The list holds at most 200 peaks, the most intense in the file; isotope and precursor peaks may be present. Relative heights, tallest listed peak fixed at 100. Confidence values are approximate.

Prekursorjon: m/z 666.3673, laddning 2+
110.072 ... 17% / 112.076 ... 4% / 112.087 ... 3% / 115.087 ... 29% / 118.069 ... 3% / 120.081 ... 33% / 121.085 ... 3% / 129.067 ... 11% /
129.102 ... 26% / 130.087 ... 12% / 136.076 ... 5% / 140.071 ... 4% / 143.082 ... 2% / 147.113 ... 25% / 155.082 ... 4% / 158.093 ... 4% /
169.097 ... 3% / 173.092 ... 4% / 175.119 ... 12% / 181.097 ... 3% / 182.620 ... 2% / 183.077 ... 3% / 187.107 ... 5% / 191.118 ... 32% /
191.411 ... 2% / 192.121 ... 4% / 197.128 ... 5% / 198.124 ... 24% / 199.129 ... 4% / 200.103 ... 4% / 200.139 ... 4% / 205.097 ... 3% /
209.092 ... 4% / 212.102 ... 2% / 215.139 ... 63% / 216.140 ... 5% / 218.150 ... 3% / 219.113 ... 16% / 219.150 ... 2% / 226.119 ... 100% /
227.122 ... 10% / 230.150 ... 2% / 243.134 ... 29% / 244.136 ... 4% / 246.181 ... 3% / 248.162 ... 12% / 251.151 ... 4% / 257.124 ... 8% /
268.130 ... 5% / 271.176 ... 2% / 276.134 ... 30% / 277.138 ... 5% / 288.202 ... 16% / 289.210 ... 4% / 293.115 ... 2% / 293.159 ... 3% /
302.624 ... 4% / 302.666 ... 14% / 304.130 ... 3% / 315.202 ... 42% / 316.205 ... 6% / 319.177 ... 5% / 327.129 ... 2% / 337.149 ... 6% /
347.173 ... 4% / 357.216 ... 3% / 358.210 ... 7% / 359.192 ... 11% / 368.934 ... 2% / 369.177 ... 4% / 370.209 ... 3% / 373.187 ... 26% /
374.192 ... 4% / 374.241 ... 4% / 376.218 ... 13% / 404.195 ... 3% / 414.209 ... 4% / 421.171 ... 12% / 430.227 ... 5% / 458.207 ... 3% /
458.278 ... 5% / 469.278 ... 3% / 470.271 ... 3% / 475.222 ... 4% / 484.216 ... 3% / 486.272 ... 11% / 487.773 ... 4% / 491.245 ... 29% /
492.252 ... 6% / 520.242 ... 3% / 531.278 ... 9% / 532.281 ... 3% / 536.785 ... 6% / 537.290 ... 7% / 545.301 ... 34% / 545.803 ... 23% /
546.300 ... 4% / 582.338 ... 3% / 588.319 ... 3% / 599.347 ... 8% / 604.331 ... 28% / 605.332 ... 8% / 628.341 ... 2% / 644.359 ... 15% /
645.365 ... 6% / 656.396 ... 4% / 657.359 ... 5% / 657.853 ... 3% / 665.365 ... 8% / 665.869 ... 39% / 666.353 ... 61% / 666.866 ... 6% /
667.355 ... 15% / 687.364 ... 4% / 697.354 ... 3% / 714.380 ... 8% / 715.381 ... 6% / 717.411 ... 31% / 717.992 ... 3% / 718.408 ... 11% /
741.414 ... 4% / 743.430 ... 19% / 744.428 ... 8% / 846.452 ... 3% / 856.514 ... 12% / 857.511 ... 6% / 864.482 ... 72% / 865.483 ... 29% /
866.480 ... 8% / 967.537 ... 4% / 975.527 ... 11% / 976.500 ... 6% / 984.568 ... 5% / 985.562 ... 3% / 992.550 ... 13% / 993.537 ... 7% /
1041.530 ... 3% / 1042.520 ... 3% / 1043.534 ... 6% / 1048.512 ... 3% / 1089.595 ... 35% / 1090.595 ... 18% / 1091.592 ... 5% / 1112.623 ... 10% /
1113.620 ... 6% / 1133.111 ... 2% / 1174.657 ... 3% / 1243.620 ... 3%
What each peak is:
  120.081 Imm-F
  121.085 Imm-F 13C
  129.102 y1-H2O
  130.087 y1-NH3
  147.113 y1
  198.124 int. PQ-CO
  199.129 int. PQ-CO 13C
  215.139 a2
  216.140 a2 13C
  226.119 int. PQ
  227.122 int. PQ 13C
  230.150 y2-H2O
  243.134 b2
  244.136 b2 13C
  248.162 y2
  276.134 int. QF
  277.138 int. QF 13C
  302.666 y5 2+
  358.210 y3-H2O
  359.192 y3-NH3
  373.187 int. PQF
  374.192 int. PQF 13C
  374.241 int. FLL
  376.218 y3
  486.272 int. PQFL
  487.773 y8-H2O 2+
  491.245 y4
  492.252 y4 13C
  536.785 y9-NH3 2+
  537.290 y9-NH3 2+ 13C
  545.301 y9 2+
  545.803 y9 2+ 13C
  546.300 y9 2+ 13C2
  604.331 y5
  605.332 y5 13C
  657.359 p-H2O 2+
  714.380 int. PQFLLD
  715.381 int. PQFLLD 13C
  717.411 y6
  718.408 y6 13C
  864.482 y7
  865.483 y7 13C
  866.480 y7 13C2
  992.550 y8
  1089.595 y9
  1090.595 y9 13C
  1091.592 y9 13C2
Candidates:
1) LEPQFLLDQTK (prob. 99%)
Chemical formula: C61H98N14O19; Calculated mass: 1330.7133 Da; Mass error: +5.1 ppm; Explained intensity: 55%; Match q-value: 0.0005; Stretches of unproven order: L1-E2

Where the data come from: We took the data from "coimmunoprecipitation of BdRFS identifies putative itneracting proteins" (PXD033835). Biological source: Brachypodium distachyon. Sample details: material: leaf; health: healthy; extract: co-immunoprecipitation eluate, in-gel trypsin digest. Digestion protease: trypsin. The fragmentation method was HCD, and the measurements were made on Q Exactive HF.